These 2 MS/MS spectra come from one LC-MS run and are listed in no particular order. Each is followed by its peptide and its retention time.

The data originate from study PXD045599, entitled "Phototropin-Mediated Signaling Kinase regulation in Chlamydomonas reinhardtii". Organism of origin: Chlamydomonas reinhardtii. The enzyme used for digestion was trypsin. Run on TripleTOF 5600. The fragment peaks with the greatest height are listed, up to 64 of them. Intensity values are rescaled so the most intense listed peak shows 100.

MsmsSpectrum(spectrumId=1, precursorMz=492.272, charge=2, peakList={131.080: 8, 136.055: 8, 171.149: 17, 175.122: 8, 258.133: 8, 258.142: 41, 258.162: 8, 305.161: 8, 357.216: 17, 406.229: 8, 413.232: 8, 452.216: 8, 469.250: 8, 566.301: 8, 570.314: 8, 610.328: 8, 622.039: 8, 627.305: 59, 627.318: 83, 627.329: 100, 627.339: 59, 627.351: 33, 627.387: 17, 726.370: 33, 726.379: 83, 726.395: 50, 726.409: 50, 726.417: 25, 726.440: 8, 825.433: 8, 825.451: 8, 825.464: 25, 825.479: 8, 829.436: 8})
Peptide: SAVVGTFFR (secure, 99%)
Peaks accounted for:
  131.080 a2
  175.122 y1
  258.142 b3
  305.161 y2-NH3
  357.216 b4
  413.232 y7++
  469.250 y3
  570.314 y4
  627.329 y5
  726.395 y6
  825.464 y7
Retention time: 68.2 min

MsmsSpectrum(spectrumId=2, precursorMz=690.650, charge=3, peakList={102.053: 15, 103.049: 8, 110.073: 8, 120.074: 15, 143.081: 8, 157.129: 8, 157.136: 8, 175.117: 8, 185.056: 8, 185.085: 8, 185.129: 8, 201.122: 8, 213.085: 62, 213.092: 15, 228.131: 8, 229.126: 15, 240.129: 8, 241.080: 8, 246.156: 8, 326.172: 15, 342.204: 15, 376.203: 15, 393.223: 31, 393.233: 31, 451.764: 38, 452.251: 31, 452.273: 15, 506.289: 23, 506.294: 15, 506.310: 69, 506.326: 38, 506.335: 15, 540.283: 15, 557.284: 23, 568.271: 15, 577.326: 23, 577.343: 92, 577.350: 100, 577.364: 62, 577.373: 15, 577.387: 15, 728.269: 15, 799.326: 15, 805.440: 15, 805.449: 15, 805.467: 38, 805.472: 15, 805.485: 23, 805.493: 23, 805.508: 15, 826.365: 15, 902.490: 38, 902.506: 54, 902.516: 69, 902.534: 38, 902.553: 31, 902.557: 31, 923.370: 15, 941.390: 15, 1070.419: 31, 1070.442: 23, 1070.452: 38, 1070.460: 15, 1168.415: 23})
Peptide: AAAGVS[Phospho]EEEDEPDIALFAR (secure, 99%)
Peaks accounted for:
  143.081 b2
  175.117 y1
  228.131 internal AGV
  229.126 y2-NH3
  246.156 y2
  326.172 internal PDI
  376.203 y3-NH3
  393.223 y3
  451.764 y8++
  506.310 y4
  568.271 b7-H3PO4
  577.343 y5
  805.449 y7
  826.365 b9-H3PO4
  902.506 y8
  941.390 b10-H3PO4
  1070.419 b11-H3PO4
  1168.415 b11
Retention time: 80.6 min